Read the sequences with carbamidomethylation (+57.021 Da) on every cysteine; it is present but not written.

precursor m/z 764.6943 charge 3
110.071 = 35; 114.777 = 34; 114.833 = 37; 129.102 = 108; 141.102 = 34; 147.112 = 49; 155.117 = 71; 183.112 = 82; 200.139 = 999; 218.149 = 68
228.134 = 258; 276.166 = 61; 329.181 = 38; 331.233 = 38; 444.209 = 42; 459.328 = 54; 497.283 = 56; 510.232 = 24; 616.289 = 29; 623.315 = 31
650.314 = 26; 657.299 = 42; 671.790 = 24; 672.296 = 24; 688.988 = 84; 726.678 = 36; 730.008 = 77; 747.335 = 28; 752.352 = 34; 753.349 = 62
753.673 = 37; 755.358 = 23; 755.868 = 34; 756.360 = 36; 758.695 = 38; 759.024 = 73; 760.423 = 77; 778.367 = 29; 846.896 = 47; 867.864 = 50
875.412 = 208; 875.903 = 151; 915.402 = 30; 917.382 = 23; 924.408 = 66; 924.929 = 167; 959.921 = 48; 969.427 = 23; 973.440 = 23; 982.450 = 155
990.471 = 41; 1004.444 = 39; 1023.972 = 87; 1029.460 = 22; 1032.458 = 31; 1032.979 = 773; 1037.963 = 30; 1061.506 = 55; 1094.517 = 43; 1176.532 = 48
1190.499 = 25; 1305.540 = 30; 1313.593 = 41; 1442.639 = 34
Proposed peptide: NITDVGHLEHDADDGEDKIAK
Confidence: 0.99
Modified residues: none
Formula: C95H150N28O38
Theoretical neutral mass: 2291.0666 Da
Precursor error: -2.4 ppm
Explained intensity: 74%
Backbone bonds with an ion: 17 of 20
Observed mass: 2291.061 Da
Identified fragments: 147.11 = y1, 218.15 = y2, 331.23 = y3, 459.33 = y4, 760.42 = y7, 990.47 = y9, 1061.51 = y10, 1176.53 = y11, 1313.59 = y12, 657.30 = y12²⁺, 1442.64 = y13, 778.37 = y14²⁺, 846.90 = y15²⁺, 875.41 = y16²⁺, 924.93 = y17²⁺, 982.45 = y18²⁺, 1032.98 = y19²⁺, 688.99 = y19³⁺, 726.68 = y20³⁺, 228.13 = b2, 329.18 = b3, 444.21 = b4, 616.29 = b11²⁺, 917.38 = b17²⁺, 1037.96 = b19²⁺, 129.10 = y1-H2O, 973.44 = y9-NH3, 1023.97 = y19-H2O²⁺, 1029.46 = b19-NH3²⁺, 200.14 = a2, 758.70 = parent-H2O³⁺, 759.02 = parent-NH3³⁺, 110.07 = imm. H

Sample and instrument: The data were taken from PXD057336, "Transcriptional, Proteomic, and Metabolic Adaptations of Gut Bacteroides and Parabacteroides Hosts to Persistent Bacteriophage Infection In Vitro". Proteins were cut into peptides with trypsin. Precursors were fragmented using HCD; instrument: Orbitrap Exploris 480.